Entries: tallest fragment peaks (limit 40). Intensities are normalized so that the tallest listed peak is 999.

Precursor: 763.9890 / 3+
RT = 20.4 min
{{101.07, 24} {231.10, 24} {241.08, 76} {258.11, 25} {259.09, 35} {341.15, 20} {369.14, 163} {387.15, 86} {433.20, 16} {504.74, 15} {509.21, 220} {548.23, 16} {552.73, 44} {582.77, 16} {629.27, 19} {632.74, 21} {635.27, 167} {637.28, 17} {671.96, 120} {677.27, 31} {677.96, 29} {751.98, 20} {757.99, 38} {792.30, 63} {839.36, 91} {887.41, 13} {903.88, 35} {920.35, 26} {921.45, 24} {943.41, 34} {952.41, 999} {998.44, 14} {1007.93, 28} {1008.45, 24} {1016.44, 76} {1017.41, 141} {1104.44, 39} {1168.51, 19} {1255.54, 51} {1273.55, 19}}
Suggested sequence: EEQPEGRLSC[Carbamidomethyl]SPQDEDEER
Confidence: 0.99
Mods: carbamidomethylation on C10 | Mass error: +0.0 ppm | Share of listed intensity explained: 92% | Bonds covered: 12 of 18 | Observed mass: 2288.945 Da | Residues the ladder does not order: G6-S9, E17-R19
Annotation: 101.07 = imm. Q, 231.10 = a2, 241.08 = b2-18, 258.11 = int EQ, 259.09 = b2, 341.15 = int PQD, 369.14 = b3-18, 387.15 = b3, 433.20 = y3, 504.74 = b9-18(2+), 509.21 = y8(2+), 548.23 = y4, 552.73 = y9(2+), 632.74 = y10(2+), 635.27 = y16(3+), 637.28 = b11(2+), 677.27 = y5, 677.96 = y17(3+), 757.99 = precursor-18(3+), 792.30 = y6, 839.36 = y14(2+), 903.88 = y15(2+), 920.35 = y7, 943.41 = y16-18(2+), 952.41 = y16(2+), 1007.93 = y17-17(2+), 1016.44 = y17(2+), 1017.41 = y8, 1104.44 = y9, 1168.51 = b10-18, 1255.54 = b11-18, 1273.55 = b11

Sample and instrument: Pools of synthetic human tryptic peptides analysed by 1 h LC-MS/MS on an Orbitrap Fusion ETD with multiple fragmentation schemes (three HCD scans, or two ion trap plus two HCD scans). Frag. method: HCD. The peptides are synthetic standards.